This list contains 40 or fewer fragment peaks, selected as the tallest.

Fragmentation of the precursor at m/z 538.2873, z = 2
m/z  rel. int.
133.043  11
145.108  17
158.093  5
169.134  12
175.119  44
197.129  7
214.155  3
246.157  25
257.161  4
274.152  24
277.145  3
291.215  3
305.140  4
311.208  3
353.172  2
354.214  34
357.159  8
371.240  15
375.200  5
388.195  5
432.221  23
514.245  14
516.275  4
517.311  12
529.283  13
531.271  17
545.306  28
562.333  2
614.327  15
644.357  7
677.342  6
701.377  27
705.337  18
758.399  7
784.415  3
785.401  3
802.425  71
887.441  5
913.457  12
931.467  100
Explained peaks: 802.425 = y7 | 175.119 = y1 | 354.214 = y3-NH3 | 545.306 = b4 | 701.377 = y6 | 246.157 = a1 | 274.152 = b1 | 432.221 = b3 | 705.337 = b5 | 145.108 = cleaved tag | 531.271 = y4 | 371.240 = y3 | 514.245 = y4-NH3 | 529.283 = p-H2O^2 | 169.134 = PV-CO internal | 517.311 = a4 | 133.043 = immonium C(cam) | 357.159 = C(cam)PV internal | 197.129 = PV internal | 644.357 = y5 | 677.342 = a5 | 375.200 = b2 | 158.093 = y1-NH3 | 257.161 = y2-NH3 | 785.401 = y7-NH3 | 784.415 = y7-H2O
Sequence: (itraq4)-ETGIC(cam)PVR
Est. probability: 99%
Elemental formula: C42[13C]3H78N13[15N]O14S
Theoretical neutral mass: 1074.5614 Da
Mass error: -1.2 ppm
Explained intensity: 73%
Bond coverage: 6 of 7
From protein: Axonemal dynein light intermediate polypeptide 1 (Dnali1, Q8BVN8)
Protein positions: 117-124
Taxon: Mus musculus
Order taken from the database: P6-V7

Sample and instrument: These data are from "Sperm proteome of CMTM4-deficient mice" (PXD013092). This one is from Mus musculus. Conditions of this sample: material: sperm; itraq mix: Cmtm4 knockout and wild type. enzyme=trypsin. Instrument for these spectra: Q Exactive.